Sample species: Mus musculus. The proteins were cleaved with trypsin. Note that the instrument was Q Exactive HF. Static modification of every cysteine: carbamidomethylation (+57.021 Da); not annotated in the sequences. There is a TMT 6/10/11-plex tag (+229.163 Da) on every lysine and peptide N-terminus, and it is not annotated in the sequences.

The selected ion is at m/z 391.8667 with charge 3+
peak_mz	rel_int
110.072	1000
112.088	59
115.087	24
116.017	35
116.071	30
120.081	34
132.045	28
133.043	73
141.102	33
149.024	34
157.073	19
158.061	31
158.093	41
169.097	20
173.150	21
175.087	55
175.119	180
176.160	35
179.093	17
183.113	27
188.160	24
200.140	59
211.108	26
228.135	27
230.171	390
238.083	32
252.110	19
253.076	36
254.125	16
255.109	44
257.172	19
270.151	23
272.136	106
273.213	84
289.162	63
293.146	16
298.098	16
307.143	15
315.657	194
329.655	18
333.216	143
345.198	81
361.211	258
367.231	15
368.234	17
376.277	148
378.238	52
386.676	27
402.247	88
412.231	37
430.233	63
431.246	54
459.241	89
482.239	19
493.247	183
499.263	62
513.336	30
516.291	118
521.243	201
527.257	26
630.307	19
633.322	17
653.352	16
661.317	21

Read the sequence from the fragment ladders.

Precursor m/z = 391.8667, charge = 3+, neutral mass = 1172.578 Da.

y ladder, starting at 19.018 for water plus a proton, read from the C-terminus:
y1 175.119: +156.101 = R
y2 289.162: +114.043 = N
y3 402.247: +113.085 = L/I
y4 516.291: +114.044 = N
y5 653.352: +137.061 = H
Beyond the last y ion, up to the whole peptide (MH+): 520.23 = possibly C(+57.02) + M, after taking off the terminal +229.16 (order not shown)

b series, read from the N-terminus, beginning at a proton (1.007):
b1 361.211: +360.204 = M with the terminal +229.16
b2 521.243: +160.032 = C(+57.02)

We match the spectrum to MCHNINR, calculated mass 1172.575 Da. Caveat: nothing in these steps tells L from I.

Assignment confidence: secure
Fragment matches:
ion	m/z
y1	175.119
y2	289.162
y3	402.247
y4	516.291
y5	653.352
b1	361.211
b2	521.243
b3++	329.655
b4++	386.676
y1-NH3	158.093
y2-NH3	272.136
y4-NH3	499.263
a1	333.216
a2	493.247
a3	630.307
NI-CO internal	200.140
NI internal	228.135
HN internal	252.110
CH internal	298.098
H immonium	110.072
R-NH3 immonium	112.088
C(cam) immonium	133.043
cleaved tag	230.171